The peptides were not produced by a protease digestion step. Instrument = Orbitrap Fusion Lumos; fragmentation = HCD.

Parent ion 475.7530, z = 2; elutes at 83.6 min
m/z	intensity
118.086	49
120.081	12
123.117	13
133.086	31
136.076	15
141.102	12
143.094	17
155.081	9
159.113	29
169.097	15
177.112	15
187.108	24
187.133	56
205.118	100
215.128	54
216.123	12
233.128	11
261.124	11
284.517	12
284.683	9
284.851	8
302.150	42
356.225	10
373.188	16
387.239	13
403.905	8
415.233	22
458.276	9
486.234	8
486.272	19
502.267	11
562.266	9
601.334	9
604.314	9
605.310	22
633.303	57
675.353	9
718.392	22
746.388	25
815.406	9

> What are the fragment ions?
y1+ +V 118.086, y2+ +S 205.118, b2+ +AP 169.097, b5+ +YPG 486.234, b6+ +F 633.303, b7+ +L 746.388, y2-H2O+ 187.108, y6-H2O+ 601.334, b8-H2O+ 815.406, a2+ 141.102, a6+ 605.310, a7+ 718.392, int PGF 302.150, int PGFL 415.233, int PGFLS 502.267, int PYPGF 562.266, int PYPGFL 675.353, imm F 120.081, imm Y 136.076

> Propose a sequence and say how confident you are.
APYPGFLSV (confidence 99%)

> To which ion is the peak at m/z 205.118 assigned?
You are looking at y2+ at m/z 205.118, which corresponds to the last 2 residues (SV), charge 1+.

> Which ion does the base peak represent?
The peak at m/z 205.118 is y2+: the last 2 residues (SV), charge 1+.